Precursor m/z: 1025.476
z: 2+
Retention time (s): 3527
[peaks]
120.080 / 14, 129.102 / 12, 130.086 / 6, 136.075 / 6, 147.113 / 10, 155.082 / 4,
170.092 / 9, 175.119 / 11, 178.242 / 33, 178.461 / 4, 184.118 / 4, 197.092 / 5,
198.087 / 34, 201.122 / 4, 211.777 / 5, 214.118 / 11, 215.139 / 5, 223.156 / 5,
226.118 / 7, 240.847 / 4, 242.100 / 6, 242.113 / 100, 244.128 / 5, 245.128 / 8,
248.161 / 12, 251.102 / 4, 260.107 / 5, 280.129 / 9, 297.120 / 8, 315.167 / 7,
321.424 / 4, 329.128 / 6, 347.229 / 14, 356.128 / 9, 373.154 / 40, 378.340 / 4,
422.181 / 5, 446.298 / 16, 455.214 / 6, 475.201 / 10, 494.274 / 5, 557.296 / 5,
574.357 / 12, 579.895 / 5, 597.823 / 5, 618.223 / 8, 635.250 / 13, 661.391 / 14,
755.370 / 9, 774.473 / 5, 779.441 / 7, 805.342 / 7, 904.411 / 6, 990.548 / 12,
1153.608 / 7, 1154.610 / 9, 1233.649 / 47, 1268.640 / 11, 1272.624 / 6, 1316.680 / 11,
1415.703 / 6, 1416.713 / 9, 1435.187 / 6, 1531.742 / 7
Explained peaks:
ion	m/z
imm. F	120.080
y_1-H2O	129.102
y_1-NH3	130.086
imm. Y	136.075
y_1	147.113
int(LS)	201.122
a_2	214.118
b_2	242.113
y_2	248.161
int(YS)	251.102
int(SGAV)	315.167
y_3	347.229
b_3-NH3	356.128
b_3	373.154
y_4	446.298
y_6	574.357
b_5-NH3	618.223
b_5	635.250
y_7	661.391
y_8	774.473
y_10	990.548
y_11	1153.608
y_11 iso1	1154.610
y_12	1268.640
y_13	1415.703
y_13 iso1	1416.713
Sequence: [Delta:H(2)C(2)]-TNMFDFDYSELSGAVVTK (medium, 80%)

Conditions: Source organism: Prevotella intermedia ATCC 25611 = DSM 20706. Sample details: strain: ATCC 25611; medium: brain-heart infusion and tryptic soy broth with hemin, vitamin K and cysteine; time: 24 h growth. Digest: trypsin. The measurements were made on Orbitrap Fusion Lumos.